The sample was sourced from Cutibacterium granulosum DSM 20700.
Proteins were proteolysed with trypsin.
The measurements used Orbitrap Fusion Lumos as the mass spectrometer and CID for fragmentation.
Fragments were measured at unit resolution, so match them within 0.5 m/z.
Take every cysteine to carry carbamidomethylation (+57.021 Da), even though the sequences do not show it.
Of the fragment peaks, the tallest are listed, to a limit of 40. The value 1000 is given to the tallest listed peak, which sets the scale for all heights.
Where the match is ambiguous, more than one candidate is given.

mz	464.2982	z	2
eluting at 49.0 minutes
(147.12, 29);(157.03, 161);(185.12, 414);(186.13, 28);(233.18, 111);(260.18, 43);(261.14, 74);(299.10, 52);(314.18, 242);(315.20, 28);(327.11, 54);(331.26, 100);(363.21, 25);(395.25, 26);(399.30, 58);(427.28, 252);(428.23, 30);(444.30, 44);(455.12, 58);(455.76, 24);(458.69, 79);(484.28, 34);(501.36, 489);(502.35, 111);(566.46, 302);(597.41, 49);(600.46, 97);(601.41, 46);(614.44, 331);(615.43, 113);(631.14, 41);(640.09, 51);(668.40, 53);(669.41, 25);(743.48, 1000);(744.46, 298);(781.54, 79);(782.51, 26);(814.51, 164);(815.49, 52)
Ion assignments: 743.48: y7, 501.36: y5, 185.12: b2, 614.44: y6, 744.46: y7 isotope, 427.28: b4, 314.18: b3, 814.51: y8, 157.03: a2, 615.43: y6 isotope, 502.35: y5 isotope, 331.26: y3, 781.54: b8, 668.40: b7, 815.49: y8 isotope, 444.30: y4, 260.18: y2, 428.23: b4 isotope, 147.12: y1, 782.51: b8 isotope, 669.41: b7 isotope
Ranking:
1. LAELGLALK 99%
Modifications: none | Share of listed intensity explained: 77% | Bonds covered: 8 of 8 | Source protein: DNA-directed RNA polymerase subunit alpha (rpoA, U1ETJ2) | Protein's organism: Cutibacterium granulosum | Precursor neutral mass: 926.582 Da | Order not fixed by the main ion series: none